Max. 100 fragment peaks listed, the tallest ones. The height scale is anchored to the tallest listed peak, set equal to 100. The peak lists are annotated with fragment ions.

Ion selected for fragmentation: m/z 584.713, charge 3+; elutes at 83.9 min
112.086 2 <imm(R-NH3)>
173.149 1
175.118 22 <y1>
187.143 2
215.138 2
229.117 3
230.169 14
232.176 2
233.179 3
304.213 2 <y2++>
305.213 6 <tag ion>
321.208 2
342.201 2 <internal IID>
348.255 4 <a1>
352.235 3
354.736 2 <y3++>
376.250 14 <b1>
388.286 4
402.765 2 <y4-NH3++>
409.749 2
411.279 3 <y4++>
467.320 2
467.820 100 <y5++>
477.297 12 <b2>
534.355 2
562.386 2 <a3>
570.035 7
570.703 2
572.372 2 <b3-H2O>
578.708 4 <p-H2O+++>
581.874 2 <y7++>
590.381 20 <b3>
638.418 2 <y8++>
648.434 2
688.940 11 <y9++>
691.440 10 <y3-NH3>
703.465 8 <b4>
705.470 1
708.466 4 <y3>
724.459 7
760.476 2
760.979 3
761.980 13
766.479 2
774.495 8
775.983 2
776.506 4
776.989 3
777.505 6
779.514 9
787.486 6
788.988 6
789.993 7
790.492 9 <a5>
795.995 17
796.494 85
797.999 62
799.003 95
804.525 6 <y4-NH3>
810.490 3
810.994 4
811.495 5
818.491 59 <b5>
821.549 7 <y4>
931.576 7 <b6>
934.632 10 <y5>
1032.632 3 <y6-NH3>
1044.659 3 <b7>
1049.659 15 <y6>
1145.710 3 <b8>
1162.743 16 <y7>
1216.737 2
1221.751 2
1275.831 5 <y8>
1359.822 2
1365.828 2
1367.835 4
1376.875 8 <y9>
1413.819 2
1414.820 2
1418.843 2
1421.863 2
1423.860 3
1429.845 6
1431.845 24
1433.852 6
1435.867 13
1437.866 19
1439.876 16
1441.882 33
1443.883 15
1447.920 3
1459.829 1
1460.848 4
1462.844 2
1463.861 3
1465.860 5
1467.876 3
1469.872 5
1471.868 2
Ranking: {"(+304.21)-ATIIDILTK(+304.21)R": "firm"}
PTMs: a TMTpro tag on the N-terminus and a TMTpro tag on K9
Formula: C67[13C]14H144N16[15N]4O21
Theoretical neutral mass: 1751.1166 Da
Cleavages seen: 9 of 9
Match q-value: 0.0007
Source protein: Annexin A1 (ANXA1, P04083)
Position in protein: 63-72
Measured neutral mass: 1751.117 Da
Order not shown by the fragments: none

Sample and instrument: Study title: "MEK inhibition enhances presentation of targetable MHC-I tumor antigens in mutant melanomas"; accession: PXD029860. The sample was obtained from Homo sapiens. Sample details: strain: SK-MEL-28; material: melanoma cells. Digestion was done with trypsin. Setup: Orbitrap Exploris 480, HCD.